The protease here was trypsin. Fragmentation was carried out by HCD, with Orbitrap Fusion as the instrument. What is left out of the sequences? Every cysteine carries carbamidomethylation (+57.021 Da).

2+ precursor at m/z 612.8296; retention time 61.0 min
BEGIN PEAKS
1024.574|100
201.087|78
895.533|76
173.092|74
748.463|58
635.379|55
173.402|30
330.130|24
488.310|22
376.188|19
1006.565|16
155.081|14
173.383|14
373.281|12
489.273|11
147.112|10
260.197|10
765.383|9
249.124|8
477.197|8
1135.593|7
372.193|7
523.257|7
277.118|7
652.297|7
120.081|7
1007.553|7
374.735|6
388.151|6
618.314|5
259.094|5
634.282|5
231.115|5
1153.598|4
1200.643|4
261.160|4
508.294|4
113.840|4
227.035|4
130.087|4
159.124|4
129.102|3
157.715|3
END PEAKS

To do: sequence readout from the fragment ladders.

The neutral mass calculated from the precursor m/z 612.8296 and charge 2+ is 1223.645 Da.

Reading the y ions from the C-terminus, with water plus a proton (19.018) as the start:
y1 147.112: +128.094 = K
y2 260.197: +113.085 = L/I
y3 373.281: +113.084 = L/I
y4 488.310: +115.029 = D
y5 635.379: +147.069 = F
y6 748.463: +113.084 = L/I
y7 895.533: +147.070 = F
y8 1024.574: +129.041 = E
Difference between MH+ and the last y ion: 200.08 = possibly A + E

For the b series, read from the N-terminus and start from a proton (1.007):
b2 201.087: +200.080 = possibly A + E
b3 330.130: +129.043 = E
b4 477.197: +147.067 = F

Together the steps give {200.080}EFLFDLLK, with each open stretch written as its mass. L = Leu or Ile.

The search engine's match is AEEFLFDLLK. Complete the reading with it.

- AE: calculated 200.080, observed 200.080
Calculated mass 1223.644 Da; observed 1223.645 Da.

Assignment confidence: 0.99
Marked peaks:
mz,ion
120.081,immonium F
129.102,y1-H2O
130.087,y1-NH3
147.112,y1
173.092,a2
201.087,b2
249.124,EF-CO internal
259.094,EE internal
260.197,y2
261.160,FL internal
277.118,EF internal
330.130,b3
373.281,y3
374.735,y6 2+
376.188,LFD internal
477.197,b4
488.310,y4
489.273,LFDL internal
523.257,FLFD internal
635.379,y5
748.463,y6
895.533,y7
1006.565,y8-H2O
1007.553,y8-NH3
1024.574,y8
1135.593,y9-H2O